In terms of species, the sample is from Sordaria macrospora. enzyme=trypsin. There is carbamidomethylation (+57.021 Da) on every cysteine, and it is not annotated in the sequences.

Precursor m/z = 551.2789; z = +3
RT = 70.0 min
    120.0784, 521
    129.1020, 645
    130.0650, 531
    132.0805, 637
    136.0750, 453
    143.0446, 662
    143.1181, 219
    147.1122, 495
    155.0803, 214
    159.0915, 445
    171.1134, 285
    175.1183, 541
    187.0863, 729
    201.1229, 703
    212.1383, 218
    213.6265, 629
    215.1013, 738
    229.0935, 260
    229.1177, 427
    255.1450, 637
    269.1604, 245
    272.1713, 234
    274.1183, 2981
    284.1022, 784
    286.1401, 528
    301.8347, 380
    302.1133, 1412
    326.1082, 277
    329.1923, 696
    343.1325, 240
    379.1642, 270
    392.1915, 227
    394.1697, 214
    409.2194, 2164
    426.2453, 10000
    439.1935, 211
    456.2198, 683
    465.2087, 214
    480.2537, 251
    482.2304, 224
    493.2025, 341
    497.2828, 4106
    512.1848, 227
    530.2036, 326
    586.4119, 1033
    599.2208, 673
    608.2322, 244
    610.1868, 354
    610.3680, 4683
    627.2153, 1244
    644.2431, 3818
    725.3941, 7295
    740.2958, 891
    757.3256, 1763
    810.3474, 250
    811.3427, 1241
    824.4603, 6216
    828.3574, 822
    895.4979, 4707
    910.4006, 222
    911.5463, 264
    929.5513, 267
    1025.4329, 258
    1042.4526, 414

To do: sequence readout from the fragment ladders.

The precursor sits at m/z 551.2789 with charge 3+, so the neutral mass is 1650.815 Da.

y ladder (C-terminus first), start = water + proton (19.018):
y1 175.1183: +156.1005 = R
y2 272.1713: +97.0530 = P
y3 329.1923: +57.0210 = G
y4 426.2453: +97.0530 = P
y5 497.2828: +71.0375 = A
y6 610.3680: +113.0852 = L/I
y7 725.3941: +115.0261 = D
y8 824.4603: +99.0662 = V
y9 895.4979: +71.0376 = A
Final y -> MH+: 756.32 = an unassigned stretch

b ions, from the N-terminus, starting at a proton (1.007):
b2 302.1133: +301.1060 = tentatively D + W, order unknown
b 530.2036: +228.0903 = tentatively M + P, or N + N, order unknown
b 644.2431: +114.0395 = N
b 757.3256: +113.0825 = L/I
b 828.3574: +71.0318 = A
b 1042.4526: +214.0952 = tentatively D + V, order unknown

Partial sequence: (301.1060 Da)(228.0903 Da)NLAVDLAPGPR. L is written for L/I.

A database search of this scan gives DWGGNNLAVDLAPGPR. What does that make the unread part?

301.1060 = DW (calculated 301.106)
228.0903 = GGN (calculated 228.086)
The whole peptide comes to 1650.811 Da, against 1650.815 measured.

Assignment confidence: 99%
Fragment annotation:
143.1181 int AV-28
155.0803 int PG
159.0915 immonium W
171.1134 int AV
175.1183 y1
201.1229 int DL-28
213.6265 y4(2+)
215.1013 int VD
229.0935 int NN
229.1177 int DL
255.1450 y2-17
272.1713 y2
274.1183 a2
284.1022 b2-18
286.1401 int AVD
302.1133 b2
329.1923 y3
409.2194 y4-17
426.2453 y4
480.2537 y5-17
497.2828 y5
512.1848 b5-18
530.2036 b5
610.3680 y6
627.2153 b6-17
644.2431 b6
725.3941 y7
740.2958 b7-17
757.3256 b7
810.3474 b8-18
811.3427 b8-17
824.4603 y8
828.3574 b8
895.4979 y9
910.4006 b9-17
1025.4329 b10-17
1042.4526 b10